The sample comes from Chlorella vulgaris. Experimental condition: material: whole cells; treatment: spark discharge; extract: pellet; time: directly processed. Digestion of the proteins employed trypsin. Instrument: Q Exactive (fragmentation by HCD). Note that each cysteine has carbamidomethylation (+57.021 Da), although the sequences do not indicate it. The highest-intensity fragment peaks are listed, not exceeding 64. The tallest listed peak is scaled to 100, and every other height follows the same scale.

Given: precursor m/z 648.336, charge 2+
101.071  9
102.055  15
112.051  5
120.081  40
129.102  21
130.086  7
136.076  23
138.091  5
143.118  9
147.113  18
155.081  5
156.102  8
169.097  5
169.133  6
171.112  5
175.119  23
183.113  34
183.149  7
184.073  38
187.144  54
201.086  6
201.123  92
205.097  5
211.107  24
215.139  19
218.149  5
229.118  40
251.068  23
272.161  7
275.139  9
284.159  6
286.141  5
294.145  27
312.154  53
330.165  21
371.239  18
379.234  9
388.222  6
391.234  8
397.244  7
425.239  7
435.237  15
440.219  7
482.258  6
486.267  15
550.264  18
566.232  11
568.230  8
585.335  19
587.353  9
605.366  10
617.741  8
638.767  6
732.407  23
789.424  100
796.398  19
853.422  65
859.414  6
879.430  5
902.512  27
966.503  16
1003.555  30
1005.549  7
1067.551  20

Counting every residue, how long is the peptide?
It contains 11 residues.

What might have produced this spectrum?
1. EVTLGFVDLM(+15.99)R (confidence 0.99)

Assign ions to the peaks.
102.06 a1
120.08 Imm-F
143.12 LG-CO internal
171.11 LG internal
175.12 y1
187.14 TL-CO internal
201.12 a2
205.10 GF internal
211.11 b2-H2O
215.14 TL internal
229.12 b2
272.16 TLG internal
312.15 b3-H2O
330.17 b3
371.24 y3-CH4SO
425.24 b4-H2O
435.24 y3
482.26 b5-H2O
486.27 y4-CH4SO
550.26 y4
585.34 y5-CH4SO
732.41 y6-CH4SO
789.42 y7-CH4SO
796.40 y6
853.42 y7
902.51 y8-CH4SO
966.50 y8
1003.56 y9-CH4SO
1067.55 y9

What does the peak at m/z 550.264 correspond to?
The ion observed at m/z 550.264 is y4. It represents the last 4 residues (DLMR), charge 1+.

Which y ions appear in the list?
y1, y3, y4, y6, y7, y8 and y9.